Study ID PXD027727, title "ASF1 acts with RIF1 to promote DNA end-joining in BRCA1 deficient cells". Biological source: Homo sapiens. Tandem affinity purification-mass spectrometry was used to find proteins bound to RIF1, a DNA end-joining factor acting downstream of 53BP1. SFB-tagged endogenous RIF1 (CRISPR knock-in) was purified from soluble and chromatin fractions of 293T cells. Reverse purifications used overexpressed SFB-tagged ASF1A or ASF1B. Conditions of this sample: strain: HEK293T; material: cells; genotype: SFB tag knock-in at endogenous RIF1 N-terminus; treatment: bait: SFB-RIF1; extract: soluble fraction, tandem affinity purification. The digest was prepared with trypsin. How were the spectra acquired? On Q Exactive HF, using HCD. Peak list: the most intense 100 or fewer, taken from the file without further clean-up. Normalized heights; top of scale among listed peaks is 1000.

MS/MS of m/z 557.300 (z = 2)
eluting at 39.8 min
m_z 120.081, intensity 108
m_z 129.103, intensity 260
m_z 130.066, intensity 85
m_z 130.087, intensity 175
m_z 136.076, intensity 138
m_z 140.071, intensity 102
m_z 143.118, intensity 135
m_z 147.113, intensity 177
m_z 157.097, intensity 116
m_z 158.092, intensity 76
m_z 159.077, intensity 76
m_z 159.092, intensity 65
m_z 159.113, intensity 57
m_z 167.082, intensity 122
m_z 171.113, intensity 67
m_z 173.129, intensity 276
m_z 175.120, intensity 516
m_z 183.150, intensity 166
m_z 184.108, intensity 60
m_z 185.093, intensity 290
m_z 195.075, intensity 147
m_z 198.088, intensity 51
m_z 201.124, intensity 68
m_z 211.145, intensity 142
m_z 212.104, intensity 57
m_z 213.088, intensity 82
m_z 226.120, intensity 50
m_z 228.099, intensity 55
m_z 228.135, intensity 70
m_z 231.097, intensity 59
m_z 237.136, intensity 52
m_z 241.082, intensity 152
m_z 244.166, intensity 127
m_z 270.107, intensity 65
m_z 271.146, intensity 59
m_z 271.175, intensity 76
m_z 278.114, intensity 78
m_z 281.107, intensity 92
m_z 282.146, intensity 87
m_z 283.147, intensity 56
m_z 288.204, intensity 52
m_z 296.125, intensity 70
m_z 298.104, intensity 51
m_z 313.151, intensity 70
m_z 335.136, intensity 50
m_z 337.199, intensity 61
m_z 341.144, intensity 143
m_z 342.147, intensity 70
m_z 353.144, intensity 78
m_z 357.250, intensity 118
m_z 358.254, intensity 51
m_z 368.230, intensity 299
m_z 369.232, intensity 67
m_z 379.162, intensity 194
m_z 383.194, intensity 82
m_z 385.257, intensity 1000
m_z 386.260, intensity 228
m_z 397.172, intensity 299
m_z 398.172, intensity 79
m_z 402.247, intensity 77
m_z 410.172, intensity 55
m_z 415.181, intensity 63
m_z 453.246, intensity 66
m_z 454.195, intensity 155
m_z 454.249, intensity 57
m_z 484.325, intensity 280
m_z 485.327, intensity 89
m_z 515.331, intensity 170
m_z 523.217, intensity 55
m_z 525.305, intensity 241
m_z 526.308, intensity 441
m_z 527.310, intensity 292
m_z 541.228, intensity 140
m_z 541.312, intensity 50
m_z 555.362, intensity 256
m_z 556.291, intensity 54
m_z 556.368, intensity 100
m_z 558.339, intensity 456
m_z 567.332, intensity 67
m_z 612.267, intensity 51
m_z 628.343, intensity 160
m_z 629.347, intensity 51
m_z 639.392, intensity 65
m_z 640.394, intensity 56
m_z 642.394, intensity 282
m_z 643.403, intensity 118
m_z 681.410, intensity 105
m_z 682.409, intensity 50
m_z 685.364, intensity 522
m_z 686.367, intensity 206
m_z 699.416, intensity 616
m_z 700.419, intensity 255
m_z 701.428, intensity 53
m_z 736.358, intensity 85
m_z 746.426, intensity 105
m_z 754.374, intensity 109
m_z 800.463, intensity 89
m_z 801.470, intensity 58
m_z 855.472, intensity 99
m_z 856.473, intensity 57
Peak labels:
- 175.120: y1
- 288.204: y2
- 385.257: y3
- 484.325: y4
- 555.362: y5
- 642.394: y6
- 699.416: y7
- 800.463: y8
- 213.088: b2
- 415.181: b4
- 158.092: y1-NH3
- 271.175: y2-NH3
- 368.230: y3-NH3
- 681.410: y7-H2O
- 195.075: b2-H2O
- 296.125: b3-H2O
- 397.172: b4-H2O
- 454.195: b5-H2O
- 541.228: b6-H2O
- 612.267: b7-H2O
- 185.093: a2
- 369.232: y3-NH3 13C
- 386.260: y3 13C
- 398.172: b4-H2O 13C
- 485.327: y4 13C
- 556.368: y5 13C
- 643.403: y6 13C
- 682.409: y7-H2O 13C
- 700.419: y7 13C
- 701.428: y7 13C2
- 801.470: y8 13C
Shortlist:
1. (pyro)-QTTTGSAVPIR, secure, 99%
Calculated mass: 1112.5826 Da | Cleavages seen: 9 of 10 | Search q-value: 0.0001 | Precursor neutral mass: 1112.585 Da
Another precursor seems to contribute: EEGIGPENLR [z=2] - y3 402.247, y5 628.343, y6 685.364, y8 855.472